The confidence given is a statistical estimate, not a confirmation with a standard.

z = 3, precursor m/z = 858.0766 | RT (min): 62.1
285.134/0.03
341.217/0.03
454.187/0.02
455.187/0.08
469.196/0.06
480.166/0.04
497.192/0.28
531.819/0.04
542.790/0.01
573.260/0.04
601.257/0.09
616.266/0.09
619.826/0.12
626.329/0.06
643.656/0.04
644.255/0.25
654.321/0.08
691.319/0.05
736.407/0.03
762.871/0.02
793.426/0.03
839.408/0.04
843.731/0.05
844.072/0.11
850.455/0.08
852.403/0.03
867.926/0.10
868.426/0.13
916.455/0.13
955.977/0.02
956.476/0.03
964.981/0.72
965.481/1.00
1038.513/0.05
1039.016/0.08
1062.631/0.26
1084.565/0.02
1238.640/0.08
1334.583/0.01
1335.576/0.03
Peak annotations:
mz,ion
285.134,internal-HF
469.196,a4
480.166,b4-NH3
497.192,b4
542.790,y12(2+)
616.266,a5
619.826,y14(2+)
644.255,b5
736.407,y8
793.426,y9
839.408,y19(2+)
850.455,y10
852.403,prec-NH3(3+)
867.926,y20(2+)
868.426,y20(2+) iso1
916.455,y21(2+)
956.476,y22-NH3(2+)
964.981,y22(2+)
965.481,y22(2+) iso1
1038.513,y23(2+)
1039.016,y23(2+) iso1
1084.565,y12
1238.640,y14
1334.583,b13
Call: [+43.0058]-GMQHFPPGPGGPMPGPHGGPGGPVGPR (90%)
Monoisotopic mass: 2571.2012 Da
Error: +2.6 ppm
Share of listed intensity explained: 77%
Bond coverage: 10 of 26
Protein match: Serine/threonine-protein phosphatase 1 regulatory subunit 10 (PPP1R10, Q96QC0)
Residues: 639-665
Residues whose order the peaks leave open: G1-H4, P9-M13, P14-G15, P16-H17, P20-R27

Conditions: This sample is of Homo sapiens origin. Enzyme: trypsin. The technique used to fragment the peptides was HCD.